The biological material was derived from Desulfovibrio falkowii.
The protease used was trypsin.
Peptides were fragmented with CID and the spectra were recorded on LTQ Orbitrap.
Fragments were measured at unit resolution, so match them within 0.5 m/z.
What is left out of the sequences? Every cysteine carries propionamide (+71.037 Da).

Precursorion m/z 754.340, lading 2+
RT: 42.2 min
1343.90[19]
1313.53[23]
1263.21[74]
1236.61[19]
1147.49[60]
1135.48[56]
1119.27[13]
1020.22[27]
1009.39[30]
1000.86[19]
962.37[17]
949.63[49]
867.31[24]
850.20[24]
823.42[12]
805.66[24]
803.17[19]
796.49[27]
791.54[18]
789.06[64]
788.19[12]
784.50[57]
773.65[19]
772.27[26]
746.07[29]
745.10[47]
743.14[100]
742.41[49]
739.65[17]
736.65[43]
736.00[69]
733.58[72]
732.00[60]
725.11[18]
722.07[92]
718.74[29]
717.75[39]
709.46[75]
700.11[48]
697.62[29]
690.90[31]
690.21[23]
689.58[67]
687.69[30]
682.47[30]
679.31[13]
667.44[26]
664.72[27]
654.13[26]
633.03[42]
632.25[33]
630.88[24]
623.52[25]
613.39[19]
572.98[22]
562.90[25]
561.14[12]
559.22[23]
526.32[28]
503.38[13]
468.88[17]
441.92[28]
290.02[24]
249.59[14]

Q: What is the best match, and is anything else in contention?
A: LMGADAM[Oxidation]DNPDTLK [secure]

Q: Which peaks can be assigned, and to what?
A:
ion	m/z
b6	559.22
y12++	632.25
parent-H2O++	745.10
y8	949.63
y10	1135.48
b11	1147.49

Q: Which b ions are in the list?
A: b6 and b11.

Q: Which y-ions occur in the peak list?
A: y8, y10 and y12.

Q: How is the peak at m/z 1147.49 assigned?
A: Ion: b11. m/z: 1147.49. Corresponds to the first 11 residues (LMGADAMDNPD), charge 1+.

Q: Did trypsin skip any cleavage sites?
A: None.